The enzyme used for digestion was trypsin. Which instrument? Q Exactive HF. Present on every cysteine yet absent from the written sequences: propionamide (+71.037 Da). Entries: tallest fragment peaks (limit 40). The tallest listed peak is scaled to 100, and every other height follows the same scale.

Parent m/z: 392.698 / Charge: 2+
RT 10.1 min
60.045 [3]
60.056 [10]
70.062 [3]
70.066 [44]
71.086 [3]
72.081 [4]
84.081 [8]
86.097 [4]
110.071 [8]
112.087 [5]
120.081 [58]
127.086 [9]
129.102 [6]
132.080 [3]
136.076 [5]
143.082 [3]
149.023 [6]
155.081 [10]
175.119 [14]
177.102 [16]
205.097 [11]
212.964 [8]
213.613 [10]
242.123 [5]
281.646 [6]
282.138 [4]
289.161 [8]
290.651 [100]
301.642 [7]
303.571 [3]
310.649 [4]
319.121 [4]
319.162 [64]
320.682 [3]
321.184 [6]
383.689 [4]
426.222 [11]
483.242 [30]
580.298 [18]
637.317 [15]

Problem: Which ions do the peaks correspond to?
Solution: y1 +R at 175.119, y2 +N at 289.161, y3 +H at 426.222, y4 +G at 483.242, y4++ at 242.123, y5 +P at 580.298, y5++ at 290.651, y6 +G at 637.317, y6++ at 319.162, b2 +FG at 205.097, y5-NH3++ at 282.138, y6-NH3++ at 310.649, a2 at 177.102, precursor-H2O++ at 383.689, int. GP-CO at 127.086, int. GP at 155.081, Imm-P at 70.066, Imm-H at 110.071, Imm-R-NH3 at 112.087, Imm-F at 120.081

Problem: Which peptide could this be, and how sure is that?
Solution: FGPGHNR (99%)

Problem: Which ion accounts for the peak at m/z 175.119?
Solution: Identity of m/z 175.119: y1 - the last residue (R), charge 1+.

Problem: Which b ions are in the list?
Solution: b2.

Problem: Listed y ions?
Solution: y1, y2, y3, y4, y5 and y6.